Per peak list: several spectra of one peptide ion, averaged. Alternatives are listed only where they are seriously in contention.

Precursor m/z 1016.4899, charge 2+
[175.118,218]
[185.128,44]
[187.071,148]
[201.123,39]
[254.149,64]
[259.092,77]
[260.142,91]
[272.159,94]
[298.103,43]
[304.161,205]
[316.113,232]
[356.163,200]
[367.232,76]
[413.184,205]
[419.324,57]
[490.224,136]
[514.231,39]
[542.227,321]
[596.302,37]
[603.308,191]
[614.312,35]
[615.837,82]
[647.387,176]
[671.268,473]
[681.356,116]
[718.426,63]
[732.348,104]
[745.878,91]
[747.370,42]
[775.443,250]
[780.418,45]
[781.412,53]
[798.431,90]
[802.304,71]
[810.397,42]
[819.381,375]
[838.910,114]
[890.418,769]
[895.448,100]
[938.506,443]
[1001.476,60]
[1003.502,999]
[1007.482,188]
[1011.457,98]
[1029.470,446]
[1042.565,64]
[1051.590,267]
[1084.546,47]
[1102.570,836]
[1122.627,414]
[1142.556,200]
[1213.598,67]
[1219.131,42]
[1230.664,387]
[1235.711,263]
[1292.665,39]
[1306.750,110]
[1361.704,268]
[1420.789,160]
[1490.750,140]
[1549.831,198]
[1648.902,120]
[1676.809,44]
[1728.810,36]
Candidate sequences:
1. Q(-17.03)MLGEEMKVIASELGEER (confidence 0.99)
Chemical formula: C85H142N22O31S2 | Theoretical neutral mass: 2030.9653 Da | Share of listed intensity explained: 73% | From protein: Malate synthase A (aceB, P08997) | Position in protein: 481-498 | Taxon: Escherichia coli
Peak annotations:
175.118: y1
185.128: int IA
187.071: int GE
254.149: int IAS-H2O
259.092: int EE
260.142: int MK
272.159: int IAS
298.103: int GEE-H2O
304.161: y2
316.113: int GEE
356.163: b3
413.184: b4
490.224: y4
514.231: a5
542.227: b5
603.308: y5
615.837: y11^2
671.268: b6
681.356: y12^2
732.348: y6
745.878: y13^2
802.304: b7
810.397: y14^2
819.381: y7
838.910: y15^2
890.418: y8
895.448: y16^2
1001.476: a9
1003.502: y9
1007.482: p-H2O^2
1011.457: b9-H2O
1029.470: b9
1102.570: y10
1142.556: b10
1213.598: b11
1230.664: y11
1361.704: y12
1490.750: y13
1676.809: y15
1728.810: b16

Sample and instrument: Sample source (organism): Escherichia coli. The technique used to fragment the peptides was HCD.